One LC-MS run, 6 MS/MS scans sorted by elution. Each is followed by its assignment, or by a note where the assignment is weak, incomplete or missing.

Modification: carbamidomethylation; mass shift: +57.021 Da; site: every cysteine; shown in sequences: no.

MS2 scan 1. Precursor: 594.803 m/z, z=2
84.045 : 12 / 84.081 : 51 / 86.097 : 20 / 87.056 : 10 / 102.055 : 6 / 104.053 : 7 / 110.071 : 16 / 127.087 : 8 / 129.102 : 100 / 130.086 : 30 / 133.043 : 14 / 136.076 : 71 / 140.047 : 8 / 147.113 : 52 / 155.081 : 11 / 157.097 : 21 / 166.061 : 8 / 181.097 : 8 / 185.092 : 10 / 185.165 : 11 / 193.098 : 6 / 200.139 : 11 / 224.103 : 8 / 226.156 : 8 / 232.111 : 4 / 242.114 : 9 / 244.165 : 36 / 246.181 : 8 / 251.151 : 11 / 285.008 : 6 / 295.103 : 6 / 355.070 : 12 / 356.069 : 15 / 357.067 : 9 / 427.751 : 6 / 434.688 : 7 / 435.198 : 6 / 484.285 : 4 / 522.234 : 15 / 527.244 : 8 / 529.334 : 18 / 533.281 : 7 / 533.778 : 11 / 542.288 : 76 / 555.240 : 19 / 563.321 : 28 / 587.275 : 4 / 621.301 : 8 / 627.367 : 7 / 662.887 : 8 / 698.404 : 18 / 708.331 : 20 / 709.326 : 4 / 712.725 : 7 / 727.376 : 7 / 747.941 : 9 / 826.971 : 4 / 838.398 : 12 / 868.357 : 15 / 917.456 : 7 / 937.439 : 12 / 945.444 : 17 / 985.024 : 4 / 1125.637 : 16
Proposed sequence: RIVDQDSMPK
P(correct): 0.55
Fragment annotation:
84.045 : 12 = imm(Q-NH3) / 84.081 : 51 = imm(K-NH3) / 86.097 : 20 = imm(L/I) / 87.056 : 10 = ? / 102.055 : 6 = ? / 104.053 : 7 = imm(M) / 110.071 : 16 = ? / 127.087 : 8 = ? / 129.102 : 100 = y1-H2O / 130.086 : 30 = y1-NH3 / 133.043 : 14 = ? / 136.076 : 71 = ? / 140.047 : 8 = ? / 147.113 : 52 = y1 / 155.081 : 11 = ? / 157.097 : 21 = ? / 166.061 : 8 = ? / 181.097 : 8 = ? / 185.092 : 10 = ? / 185.165 : 11 = ? / 193.098 : 6 = ? / 200.139 : 11 = ? / 224.103 : 8 = ? / 226.156 : 8 = y2-H2O / 232.111 : 4 = ? / 242.114 : 9 = ? / 244.165 : 36 = y2 / 246.181 : 8 = ? / 251.151 : 11 = ? / 285.008 : 6 = ? / 295.103 : 6 = ? / 355.070 : 12 = ? / 356.069 : 15 = ? / 357.067 : 9 = ? / 427.751 : 6 = ? / 434.688 : 7 = ? / 435.198 : 6 = ? / 484.285 : 4 = b4 / 522.234 : 15 = ? / 527.244 : 8 = ? / 529.334 : 18 = ? / 533.281 : 7 = ? / 533.778 : 11 = ? / 542.288 : 76 = ? / 555.240 : 19 = ? / 563.321 : 28 = ? / 587.275 : 4 = ? / 621.301 : 8 = ? / 627.367 : 7 = ? / 662.887 : 8 = ? / 698.404 : 18 = ? / 708.331 : 20 = ? / 709.326 : 4 = ? / 712.725 : 7 = ? / 727.376 : 7 = b6 / 747.941 : 9 = ? / 826.971 : 4 = ? / 838.398 : 12 = ? / 868.357 : 15 = ? / 917.456 : 7 = a8 / 937.439 : 12 = ? / 945.444 : 17 = b8 / 985.024 : 4 = ? / 1125.637 : 16 = ?

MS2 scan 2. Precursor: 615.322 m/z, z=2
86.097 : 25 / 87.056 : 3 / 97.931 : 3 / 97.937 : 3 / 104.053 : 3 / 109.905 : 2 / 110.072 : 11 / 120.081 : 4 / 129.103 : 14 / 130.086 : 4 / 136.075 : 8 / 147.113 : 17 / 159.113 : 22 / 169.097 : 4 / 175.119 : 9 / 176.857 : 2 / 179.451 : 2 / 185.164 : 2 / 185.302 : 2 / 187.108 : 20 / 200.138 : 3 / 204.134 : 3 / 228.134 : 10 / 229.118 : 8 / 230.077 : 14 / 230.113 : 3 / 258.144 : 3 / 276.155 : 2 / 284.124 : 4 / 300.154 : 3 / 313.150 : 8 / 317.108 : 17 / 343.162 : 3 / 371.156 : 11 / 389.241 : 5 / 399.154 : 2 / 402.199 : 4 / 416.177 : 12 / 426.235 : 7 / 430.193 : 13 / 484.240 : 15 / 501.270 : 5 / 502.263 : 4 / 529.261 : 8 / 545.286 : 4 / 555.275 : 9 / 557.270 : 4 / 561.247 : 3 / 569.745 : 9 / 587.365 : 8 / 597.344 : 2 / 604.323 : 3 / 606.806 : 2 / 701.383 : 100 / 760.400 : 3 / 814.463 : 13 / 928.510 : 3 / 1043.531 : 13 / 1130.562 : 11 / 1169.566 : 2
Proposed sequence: LNSDVGVPVDSK
P(correct): 0.60
Fragment annotation:
86.097 : 25 = imm(L/I) / 87.056 : 3 = imm(N) / 97.931 : 3 = ? / 97.937 : 3 = ? / 104.053 : 3 = ? / 109.905 : 2 = ? / 110.072 : 11 = ? / 120.081 : 4 = ? / 129.103 : 14 = y1-H2O / 130.086 : 4 = y1-NH3 / 136.075 : 8 = ? / 147.113 : 17 = y1 / 159.113 : 22 = ? / 169.097 : 4 = ? / 175.119 : 9 = ? / 176.857 : 2 = ? / 179.451 : 2 = ? / 185.164 : 2 = ? / 185.302 : 2 = ? / 187.108 : 20 = ? / 200.138 : 3 = a2 / 204.134 : 3 = ? / 228.134 : 10 = b2 / 229.118 : 8 = ? / 230.077 : 14 = ? / 230.113 : 3 = ? / 258.144 : 3 = ? / 276.155 : 2 = ? / 284.124 : 4 = ? / 300.154 : 3 = ? / 313.150 : 8 = ? / 317.108 : 17 = NSD internal / 343.162 : 3 = ? / 371.156 : 11 = ? / 389.241 : 5 = ? / 399.154 : 2 = ? / 402.199 : 4 = a4 / 416.177 : 12 = NSDV internal / 426.235 : 7 = ? / 430.193 : 13 = b4 / 484.240 : 15 = ? / 501.270 : 5 = a5 / 502.263 : 4 = ? / 529.261 : 8 = b5 / 545.286 : 4 = ? / 555.275 : 9 = ? / 557.270 : 4 = ? / 561.247 : 3 = ? / 569.745 : 9 = ? / 587.365 : 8 = ? / 597.344 : 2 = ? / 604.323 : 3 = ? / 606.806 : 2 = precursor-NH3++ / 701.383 : 100 = y7 / 760.400 : 3 = ? / 814.463 : 13 = ? / 928.510 : 3 = ? / 1043.531 : 13 = ? / 1130.562 : 11 = ? / 1169.566 : 2 = ?

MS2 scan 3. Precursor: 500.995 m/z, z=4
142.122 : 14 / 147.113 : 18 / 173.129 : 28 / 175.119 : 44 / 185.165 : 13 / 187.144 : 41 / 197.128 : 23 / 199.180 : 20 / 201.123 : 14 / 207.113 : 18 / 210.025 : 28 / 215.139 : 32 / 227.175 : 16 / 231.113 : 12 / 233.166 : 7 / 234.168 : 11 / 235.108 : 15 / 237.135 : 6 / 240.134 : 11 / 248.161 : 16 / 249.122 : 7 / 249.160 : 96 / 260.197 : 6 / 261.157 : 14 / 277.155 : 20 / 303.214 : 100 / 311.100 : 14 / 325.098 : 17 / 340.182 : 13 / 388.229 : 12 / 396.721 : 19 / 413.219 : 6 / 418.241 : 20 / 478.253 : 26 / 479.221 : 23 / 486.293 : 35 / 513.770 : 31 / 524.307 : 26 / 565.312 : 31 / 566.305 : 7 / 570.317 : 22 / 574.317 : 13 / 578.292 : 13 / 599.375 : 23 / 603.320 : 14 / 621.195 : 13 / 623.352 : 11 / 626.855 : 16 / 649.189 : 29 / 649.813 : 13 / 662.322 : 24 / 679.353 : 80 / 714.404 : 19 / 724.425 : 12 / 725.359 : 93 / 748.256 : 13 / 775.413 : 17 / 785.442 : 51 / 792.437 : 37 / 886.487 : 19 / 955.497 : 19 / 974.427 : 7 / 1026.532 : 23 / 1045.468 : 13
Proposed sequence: not identified

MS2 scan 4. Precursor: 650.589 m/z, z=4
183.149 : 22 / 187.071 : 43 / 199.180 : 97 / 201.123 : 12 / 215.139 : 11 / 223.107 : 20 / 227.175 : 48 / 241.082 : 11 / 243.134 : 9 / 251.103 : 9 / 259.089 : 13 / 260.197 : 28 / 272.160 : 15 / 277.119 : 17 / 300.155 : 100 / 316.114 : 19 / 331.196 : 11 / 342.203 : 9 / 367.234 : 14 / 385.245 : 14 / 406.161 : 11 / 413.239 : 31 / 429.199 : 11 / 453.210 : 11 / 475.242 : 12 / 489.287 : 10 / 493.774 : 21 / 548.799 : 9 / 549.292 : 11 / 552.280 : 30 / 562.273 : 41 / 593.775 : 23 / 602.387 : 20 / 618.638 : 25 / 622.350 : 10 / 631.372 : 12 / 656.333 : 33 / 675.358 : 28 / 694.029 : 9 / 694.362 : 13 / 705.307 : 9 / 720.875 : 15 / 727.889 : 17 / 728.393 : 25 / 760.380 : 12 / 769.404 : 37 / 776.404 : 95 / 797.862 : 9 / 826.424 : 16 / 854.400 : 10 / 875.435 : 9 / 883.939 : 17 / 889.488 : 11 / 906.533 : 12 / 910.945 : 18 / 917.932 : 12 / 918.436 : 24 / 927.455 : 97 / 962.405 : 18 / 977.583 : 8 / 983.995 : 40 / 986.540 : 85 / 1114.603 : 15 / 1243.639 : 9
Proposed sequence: no confident match

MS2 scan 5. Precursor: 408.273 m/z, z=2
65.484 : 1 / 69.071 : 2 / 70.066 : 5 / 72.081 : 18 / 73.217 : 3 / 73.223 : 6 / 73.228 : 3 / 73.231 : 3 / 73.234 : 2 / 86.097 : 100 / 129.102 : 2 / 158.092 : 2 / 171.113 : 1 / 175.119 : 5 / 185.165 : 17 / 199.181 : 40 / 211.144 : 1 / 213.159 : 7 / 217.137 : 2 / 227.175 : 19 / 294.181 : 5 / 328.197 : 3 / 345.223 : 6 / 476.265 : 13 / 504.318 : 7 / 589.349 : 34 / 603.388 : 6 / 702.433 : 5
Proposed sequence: VIVPLFK
P(correct): 0.35
Fragment annotation:
65.484 : 1 = ? / 69.071 : 2 = ? / 70.066 : 5 = imm(P) / 72.081 : 18 = imm(V) / 73.217 : 3 = ? / 73.223 : 6 = ? / 73.228 : 3 = ? / 73.231 : 3 = ? / 73.234 : 2 = ? / 86.097 : 100 = imm(L/I) / 129.102 : 2 = y1-H2O / 158.092 : 2 = ? / 171.113 : 1 = ? / 175.119 : 5 = ? / 185.165 : 17 = a2 / 199.181 : 40 = ? / 211.144 : 1 = PL internal / 213.159 : 7 = b2 / 217.137 : 2 = ? / 227.175 : 19 = ? / 294.181 : 5 = y2 / 328.197 : 3 = ? / 345.223 : 6 = ? / 476.265 : 13 = ? / 504.318 : 7 = y4 / 589.349 : 34 = ? / 603.388 : 6 = y5 / 702.433 : 5 = ?

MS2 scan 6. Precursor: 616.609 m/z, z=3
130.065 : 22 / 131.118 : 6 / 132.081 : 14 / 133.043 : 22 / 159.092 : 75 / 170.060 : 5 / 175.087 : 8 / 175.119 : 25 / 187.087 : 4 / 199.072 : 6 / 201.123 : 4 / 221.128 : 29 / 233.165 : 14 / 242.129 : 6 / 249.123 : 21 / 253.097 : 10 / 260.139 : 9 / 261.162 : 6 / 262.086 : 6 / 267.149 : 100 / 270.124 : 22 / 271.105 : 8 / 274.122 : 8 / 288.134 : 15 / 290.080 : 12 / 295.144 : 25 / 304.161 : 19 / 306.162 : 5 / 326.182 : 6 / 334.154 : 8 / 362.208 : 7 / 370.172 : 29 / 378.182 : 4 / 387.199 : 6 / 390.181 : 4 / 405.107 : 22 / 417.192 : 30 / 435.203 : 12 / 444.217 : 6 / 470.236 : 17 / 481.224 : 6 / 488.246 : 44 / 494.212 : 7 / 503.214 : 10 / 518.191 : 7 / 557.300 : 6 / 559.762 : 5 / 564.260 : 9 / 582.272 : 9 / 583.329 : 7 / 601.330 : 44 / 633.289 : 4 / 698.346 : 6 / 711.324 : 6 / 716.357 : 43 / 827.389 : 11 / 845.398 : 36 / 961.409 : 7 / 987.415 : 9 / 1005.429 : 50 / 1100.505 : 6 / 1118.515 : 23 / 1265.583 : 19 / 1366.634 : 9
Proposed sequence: DKNGRDDEGIDNSQER
P(correct): 0.70
Fragment annotation:
130.065 : 22 = ? / 131.118 : 6 = ? / 132.081 : 14 = ? / 133.043 : 22 = ? / 159.092 : 75 = ? / 170.060 : 5 = ? / 175.087 : 8 = ? / 175.119 : 25 = y1 / 187.087 : 4 = ? / 199.072 : 6 = ? / 201.123 : 4 = ? / 221.128 : 29 = ? / 233.165 : 14 = ? / 242.129 : 6 = ? / 249.123 : 21 = ? / 253.097 : 10 = ? / 260.139 : 9 = ? / 261.162 : 6 = ? / 262.086 : 6 = ? / 267.149 : 100 = ? / 270.124 : 22 = ? / 271.105 : 8 = ? / 274.122 : 8 = ? / 288.134 : 15 = ? / 290.080 : 12 = ? / 295.144 : 25 = ? / 304.161 : 19 = y2 / 306.162 : 5 = ? / 326.182 : 6 = ? / 334.154 : 8 = ? / 362.208 : 7 = ? / 370.172 : 29 = ? / 378.182 : 4 = ? / 387.199 : 6 = ? / 390.181 : 4 = ? / 405.107 : 22 = ? / 417.192 : 30 = ? / 435.203 : 12 = ? / 444.217 : 6 = ? / 470.236 : 17 = ? / 481.224 : 6 = ? / 488.246 : 44 = ? / 494.212 : 7 = b9++ / 503.214 : 10 = ? / 518.191 : 7 = ? / 557.300 : 6 = ? / 559.762 : 5 = ? / 564.260 : 9 = ? / 582.272 : 9 = ? / 583.329 : 7 = ? / 601.330 : 44 = ? / 633.289 : 4 = y5 / 698.346 : 6 = ? / 711.324 : 6 = ? / 716.357 : 43 = ? / 827.389 : 11 = ? / 845.398 : 36 = ? / 961.409 : 7 = ? / 987.415 : 9 = b9 / 1005.429 : 50 = ? / 1100.505 : 6 = b10 / 1118.515 : 23 = ? / 1265.583 : 19 = ? / 1366.634 : 9 = ?

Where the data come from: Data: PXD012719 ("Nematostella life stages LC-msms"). organism=Nematostella vectensis. Digestion was done with trypsin. Spectra from Q Exactive, fragmentation method HCD.